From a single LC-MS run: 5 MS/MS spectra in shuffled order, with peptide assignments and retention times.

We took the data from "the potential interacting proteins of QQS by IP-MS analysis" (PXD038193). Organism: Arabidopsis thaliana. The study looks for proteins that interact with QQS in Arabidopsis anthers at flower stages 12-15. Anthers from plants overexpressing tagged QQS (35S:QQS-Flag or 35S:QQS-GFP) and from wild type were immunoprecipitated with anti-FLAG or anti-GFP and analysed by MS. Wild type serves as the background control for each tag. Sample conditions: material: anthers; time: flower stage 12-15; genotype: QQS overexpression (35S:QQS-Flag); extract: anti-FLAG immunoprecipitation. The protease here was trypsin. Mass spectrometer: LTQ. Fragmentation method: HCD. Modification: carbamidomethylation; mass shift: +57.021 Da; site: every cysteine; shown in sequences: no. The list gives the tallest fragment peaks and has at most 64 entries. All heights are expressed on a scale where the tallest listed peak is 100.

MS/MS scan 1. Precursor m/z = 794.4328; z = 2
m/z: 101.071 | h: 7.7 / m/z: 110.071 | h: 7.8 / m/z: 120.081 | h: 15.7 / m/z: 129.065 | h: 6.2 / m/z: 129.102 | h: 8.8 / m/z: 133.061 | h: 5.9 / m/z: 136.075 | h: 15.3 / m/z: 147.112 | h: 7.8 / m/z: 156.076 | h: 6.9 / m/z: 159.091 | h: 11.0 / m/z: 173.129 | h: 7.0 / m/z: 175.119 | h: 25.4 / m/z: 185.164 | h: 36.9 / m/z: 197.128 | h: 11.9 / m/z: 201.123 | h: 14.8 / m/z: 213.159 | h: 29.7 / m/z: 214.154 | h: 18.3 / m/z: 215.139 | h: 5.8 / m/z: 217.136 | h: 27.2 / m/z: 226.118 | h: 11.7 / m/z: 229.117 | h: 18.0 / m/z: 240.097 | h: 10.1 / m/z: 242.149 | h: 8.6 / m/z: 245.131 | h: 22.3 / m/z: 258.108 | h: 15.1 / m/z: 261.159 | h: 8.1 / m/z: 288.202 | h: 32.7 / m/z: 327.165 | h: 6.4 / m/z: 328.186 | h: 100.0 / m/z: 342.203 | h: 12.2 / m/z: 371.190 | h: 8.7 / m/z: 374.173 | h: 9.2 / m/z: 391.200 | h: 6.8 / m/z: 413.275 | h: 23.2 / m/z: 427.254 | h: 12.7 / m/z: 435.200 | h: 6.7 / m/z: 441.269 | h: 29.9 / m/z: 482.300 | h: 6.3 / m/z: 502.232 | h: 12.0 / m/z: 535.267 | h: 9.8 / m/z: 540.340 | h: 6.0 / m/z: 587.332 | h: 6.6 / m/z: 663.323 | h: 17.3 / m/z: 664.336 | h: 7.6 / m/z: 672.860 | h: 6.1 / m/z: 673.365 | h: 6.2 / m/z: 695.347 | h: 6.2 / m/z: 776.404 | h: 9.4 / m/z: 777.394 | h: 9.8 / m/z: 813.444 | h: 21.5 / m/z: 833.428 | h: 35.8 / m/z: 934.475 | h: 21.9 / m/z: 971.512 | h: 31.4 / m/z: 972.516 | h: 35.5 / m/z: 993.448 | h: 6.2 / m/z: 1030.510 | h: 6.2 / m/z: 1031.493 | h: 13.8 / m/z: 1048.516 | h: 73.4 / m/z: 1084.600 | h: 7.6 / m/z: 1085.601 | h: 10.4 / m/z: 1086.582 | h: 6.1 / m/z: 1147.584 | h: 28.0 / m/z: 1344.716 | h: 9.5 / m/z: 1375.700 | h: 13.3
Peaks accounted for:
immonium Q: 101.07
SL-CO internal: 173.13
y1: 175.12
a2: 185.16
SL internal: 201.12
b2: 213.16
IQ-CO internal: 214.15
LD internal: 229.12
IQ internal: 242.15
y2: 288.20
b3: 328.19
LDL internal: 342.20
a4: 413.28
b4: 441.27
y4: 535.27
b5: 540.34
y5: 663.32
y6: 776.40
y7: 833.43
y8: 934.48
y9-H2O: 1030.51
y9-NH3: 1031.49
y9: 1048.52
y10: 1147.58
y12: 1375.70
Peptide call: VLDLVNTGIQCSLR, confident, 99%
Eluted at 44.6 min

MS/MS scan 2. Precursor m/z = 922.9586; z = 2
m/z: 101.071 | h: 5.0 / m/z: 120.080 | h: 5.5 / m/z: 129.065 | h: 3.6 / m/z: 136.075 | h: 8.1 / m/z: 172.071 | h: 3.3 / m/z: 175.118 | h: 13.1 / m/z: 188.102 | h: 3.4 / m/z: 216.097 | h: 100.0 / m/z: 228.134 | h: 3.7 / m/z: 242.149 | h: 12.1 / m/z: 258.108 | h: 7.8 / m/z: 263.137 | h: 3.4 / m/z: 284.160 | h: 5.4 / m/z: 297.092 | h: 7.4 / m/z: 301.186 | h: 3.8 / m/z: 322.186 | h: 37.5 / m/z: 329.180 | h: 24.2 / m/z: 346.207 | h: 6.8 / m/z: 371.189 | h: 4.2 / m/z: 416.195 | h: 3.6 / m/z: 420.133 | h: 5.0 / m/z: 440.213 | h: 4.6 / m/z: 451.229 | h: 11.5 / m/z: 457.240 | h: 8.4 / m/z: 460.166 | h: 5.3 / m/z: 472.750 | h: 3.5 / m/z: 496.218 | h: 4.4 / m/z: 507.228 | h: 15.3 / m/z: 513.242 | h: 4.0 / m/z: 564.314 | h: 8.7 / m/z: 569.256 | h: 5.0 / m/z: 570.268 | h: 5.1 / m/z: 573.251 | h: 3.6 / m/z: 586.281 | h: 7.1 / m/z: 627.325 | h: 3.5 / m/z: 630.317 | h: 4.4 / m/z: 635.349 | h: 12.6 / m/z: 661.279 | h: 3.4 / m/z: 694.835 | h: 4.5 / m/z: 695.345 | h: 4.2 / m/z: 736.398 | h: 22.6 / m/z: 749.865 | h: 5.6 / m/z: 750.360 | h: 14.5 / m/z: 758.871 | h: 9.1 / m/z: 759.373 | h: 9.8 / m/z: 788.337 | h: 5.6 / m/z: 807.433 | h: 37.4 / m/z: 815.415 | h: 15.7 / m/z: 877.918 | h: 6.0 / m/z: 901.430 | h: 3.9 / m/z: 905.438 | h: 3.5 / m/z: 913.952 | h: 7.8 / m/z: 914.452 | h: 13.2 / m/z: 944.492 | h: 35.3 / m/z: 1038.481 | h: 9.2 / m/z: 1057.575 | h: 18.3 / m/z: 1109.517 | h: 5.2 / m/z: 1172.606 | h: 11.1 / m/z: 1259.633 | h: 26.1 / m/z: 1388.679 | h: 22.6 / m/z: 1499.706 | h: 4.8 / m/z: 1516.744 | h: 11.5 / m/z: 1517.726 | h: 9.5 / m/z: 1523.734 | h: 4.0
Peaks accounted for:
immonium Q: 101.07
immonium F: 120.08
y1: 175.12
a2: 188.10
b2: 216.10
NI internal: 228.13
IQ internal: 242.15
QE internal: 258.11
a3: 301.19
y2: 322.19
b3: 329.18
IQE internal: 371.19
b4-NH3: 440.21
y3: 451.23
b4: 457.24
QESD internal: 460.17
y8²⁺: 472.75
y4: 564.31
b5-NH3: 569.26
b5: 586.28
y11²⁺: 630.32
y5: 635.35
y12²⁺: 694.84
y6: 736.40
y13-H2O²⁺: 749.87
y13-NH3²⁺: 750.36
y13²⁺: 758.87
y13²⁺ M+1: 759.37
b7: 788.34
y7: 807.43
y14²⁺: 815.42
b8: 901.43
precursor-H2O²⁺: 913.95
precursor-NH3²⁺: 914.45
y8: 944.49
b9: 1038.48
y9: 1057.58
b10: 1109.52
y10: 1172.61
y11: 1259.63
y12: 1388.68
y13-NH3: 1499.71
y13: 1516.74
b14: 1523.73
Peptide call: TNIQESDLHATALEFR, confident, 99%
Eluted at 35.8 min

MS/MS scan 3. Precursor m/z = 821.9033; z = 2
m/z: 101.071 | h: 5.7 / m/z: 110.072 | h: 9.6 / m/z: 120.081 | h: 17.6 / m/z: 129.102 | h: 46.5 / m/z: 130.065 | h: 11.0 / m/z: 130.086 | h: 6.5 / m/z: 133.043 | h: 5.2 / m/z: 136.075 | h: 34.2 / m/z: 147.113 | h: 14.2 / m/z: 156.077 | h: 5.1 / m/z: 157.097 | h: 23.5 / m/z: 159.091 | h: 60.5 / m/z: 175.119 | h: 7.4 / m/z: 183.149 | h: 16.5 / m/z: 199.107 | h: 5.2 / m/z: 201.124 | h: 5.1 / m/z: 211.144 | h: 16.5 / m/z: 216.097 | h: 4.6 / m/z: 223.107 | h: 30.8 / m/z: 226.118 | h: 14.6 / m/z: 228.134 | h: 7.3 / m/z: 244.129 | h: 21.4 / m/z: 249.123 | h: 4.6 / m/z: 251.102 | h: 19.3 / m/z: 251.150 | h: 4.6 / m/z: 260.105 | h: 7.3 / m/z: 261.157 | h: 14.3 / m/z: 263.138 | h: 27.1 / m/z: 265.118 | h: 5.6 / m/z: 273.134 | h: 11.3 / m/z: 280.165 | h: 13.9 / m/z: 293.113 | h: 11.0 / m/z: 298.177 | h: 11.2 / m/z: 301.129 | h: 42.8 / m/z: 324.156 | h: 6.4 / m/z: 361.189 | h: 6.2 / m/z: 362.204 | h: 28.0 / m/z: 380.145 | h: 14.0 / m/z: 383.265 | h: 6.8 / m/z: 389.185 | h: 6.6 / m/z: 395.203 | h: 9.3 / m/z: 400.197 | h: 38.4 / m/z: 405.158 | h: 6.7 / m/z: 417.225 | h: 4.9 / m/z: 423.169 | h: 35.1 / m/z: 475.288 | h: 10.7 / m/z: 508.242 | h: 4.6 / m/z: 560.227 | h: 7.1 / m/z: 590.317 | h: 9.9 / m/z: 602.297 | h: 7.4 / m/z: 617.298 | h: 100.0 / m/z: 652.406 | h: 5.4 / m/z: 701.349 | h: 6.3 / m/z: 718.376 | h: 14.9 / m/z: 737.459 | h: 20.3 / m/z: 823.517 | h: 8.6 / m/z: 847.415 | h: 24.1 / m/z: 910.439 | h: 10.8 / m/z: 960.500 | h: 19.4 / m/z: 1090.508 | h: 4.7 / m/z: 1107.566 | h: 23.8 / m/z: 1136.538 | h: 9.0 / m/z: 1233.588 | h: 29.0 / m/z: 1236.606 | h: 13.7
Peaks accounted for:
immonium Q: 101.07
immonium F: 120.08
a2: 129.10
y1-NH3: 130.09
immonium Y: 136.08
y1: 147.11
b2: 157.10
b3-H2O: 226.12
b3: 244.13
y2: 261.16
y3: 362.20
SYE internal: 380.15
b4-H2O: 389.19
y4: 475.29
y5: 590.32
y6-NH3: 701.35
y6: 718.38
y7: 847.42
y8: 960.50
y9: 1107.57
y10: 1236.61
Peptide call: GVSYEFLEQDITNK, confident, 99%
Eluted at 45.3 min

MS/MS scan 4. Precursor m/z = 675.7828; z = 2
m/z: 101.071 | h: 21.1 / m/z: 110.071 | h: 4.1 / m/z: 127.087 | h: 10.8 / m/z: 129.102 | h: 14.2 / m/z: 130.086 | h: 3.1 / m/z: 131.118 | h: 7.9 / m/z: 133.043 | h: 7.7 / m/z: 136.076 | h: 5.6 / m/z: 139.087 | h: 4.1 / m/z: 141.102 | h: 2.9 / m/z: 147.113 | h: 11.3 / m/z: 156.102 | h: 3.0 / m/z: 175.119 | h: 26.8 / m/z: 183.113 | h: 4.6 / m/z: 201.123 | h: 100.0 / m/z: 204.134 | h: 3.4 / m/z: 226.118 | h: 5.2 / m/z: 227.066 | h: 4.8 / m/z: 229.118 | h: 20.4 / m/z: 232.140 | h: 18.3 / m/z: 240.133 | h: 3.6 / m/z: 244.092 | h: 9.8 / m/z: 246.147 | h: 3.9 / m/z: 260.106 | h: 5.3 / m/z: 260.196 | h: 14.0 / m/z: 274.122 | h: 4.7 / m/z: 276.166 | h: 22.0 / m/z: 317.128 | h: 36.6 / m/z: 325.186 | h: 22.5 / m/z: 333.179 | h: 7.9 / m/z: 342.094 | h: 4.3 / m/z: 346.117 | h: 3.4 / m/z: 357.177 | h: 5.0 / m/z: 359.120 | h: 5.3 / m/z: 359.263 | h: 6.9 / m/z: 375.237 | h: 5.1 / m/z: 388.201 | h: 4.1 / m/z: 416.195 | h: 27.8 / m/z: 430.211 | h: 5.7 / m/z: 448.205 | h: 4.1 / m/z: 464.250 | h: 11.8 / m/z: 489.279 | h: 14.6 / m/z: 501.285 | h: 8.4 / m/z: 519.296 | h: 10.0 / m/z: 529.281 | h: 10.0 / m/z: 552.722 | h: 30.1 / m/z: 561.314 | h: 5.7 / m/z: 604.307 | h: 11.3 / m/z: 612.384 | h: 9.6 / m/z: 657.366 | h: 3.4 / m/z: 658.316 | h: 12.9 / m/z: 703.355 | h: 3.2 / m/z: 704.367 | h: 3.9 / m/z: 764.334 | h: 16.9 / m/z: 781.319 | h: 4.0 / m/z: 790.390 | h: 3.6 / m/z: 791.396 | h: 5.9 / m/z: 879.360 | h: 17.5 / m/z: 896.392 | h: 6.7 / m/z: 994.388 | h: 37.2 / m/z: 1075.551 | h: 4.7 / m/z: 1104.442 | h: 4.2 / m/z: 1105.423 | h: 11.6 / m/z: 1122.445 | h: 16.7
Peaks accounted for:
immonium Q: 101.07
immonium C(cam): 133.04
y1: 175.12
a2: 201.12
b2: 229.12
QD internal: 244.09
y2: 276.17
b3: 357.18
QDD internal: 359.12
y3: 375.24
y4: 489.28
y9-H2O²⁺: 552.72
y5: 604.31
y6: 764.33
y7: 879.36
y8: 994.39
y9-H2O: 1104.44
y9-NH3: 1105.42
y9: 1122.45
Peptide call: DIQDDCDNVTR, confident, 99%
Eluted at 11.6 min

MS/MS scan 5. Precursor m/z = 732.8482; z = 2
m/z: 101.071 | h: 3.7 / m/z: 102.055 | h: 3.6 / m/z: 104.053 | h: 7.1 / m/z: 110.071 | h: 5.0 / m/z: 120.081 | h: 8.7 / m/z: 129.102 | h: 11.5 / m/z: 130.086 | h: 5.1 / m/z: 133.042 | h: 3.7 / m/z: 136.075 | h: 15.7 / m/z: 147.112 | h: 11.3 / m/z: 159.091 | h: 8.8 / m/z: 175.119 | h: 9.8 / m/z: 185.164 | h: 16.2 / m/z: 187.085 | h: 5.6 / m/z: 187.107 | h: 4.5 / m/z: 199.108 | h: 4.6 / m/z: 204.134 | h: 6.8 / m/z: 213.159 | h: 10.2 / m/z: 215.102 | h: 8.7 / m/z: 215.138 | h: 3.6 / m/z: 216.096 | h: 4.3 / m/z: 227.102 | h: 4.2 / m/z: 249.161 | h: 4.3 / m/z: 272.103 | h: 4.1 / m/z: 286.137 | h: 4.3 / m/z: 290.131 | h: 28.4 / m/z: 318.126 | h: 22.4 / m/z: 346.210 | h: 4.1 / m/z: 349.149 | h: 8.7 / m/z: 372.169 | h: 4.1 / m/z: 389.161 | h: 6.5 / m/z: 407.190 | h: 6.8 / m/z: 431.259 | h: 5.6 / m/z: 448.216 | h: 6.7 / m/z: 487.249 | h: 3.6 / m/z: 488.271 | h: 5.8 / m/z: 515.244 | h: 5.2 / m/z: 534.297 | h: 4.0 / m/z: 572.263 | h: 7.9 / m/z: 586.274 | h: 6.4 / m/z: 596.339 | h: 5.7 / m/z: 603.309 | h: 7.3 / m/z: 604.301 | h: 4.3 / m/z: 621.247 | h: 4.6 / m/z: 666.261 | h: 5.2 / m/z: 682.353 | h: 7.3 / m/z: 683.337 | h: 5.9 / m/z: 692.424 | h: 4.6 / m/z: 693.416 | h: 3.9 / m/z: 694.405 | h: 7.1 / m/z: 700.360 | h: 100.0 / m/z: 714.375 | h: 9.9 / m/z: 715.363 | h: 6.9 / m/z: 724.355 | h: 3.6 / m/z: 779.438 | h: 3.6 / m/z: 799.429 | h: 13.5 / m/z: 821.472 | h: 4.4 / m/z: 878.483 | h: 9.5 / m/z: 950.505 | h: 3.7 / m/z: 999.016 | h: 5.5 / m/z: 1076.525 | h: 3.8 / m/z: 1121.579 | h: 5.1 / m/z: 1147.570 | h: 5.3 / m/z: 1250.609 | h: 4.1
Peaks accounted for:
immonium M: 104.05
y1-H2O: 129.10
y1-NH3: 130.09
immonium Y: 136.08
y1: 147.11
immonium W: 159.09
a2: 290.13
b2: 318.13
ANY internal: 349.15
b3: 389.16
ANYV internal: 448.22
y6: 603.31
b5: 666.26
y7-H2O: 682.35
y7-NH3: 683.34
y7: 700.36
y8: 799.43
y10: 1076.53
y11: 1147.57
Peptide call: MWANYVPPASNSK, confident, 99%
Eluted at 28.4 min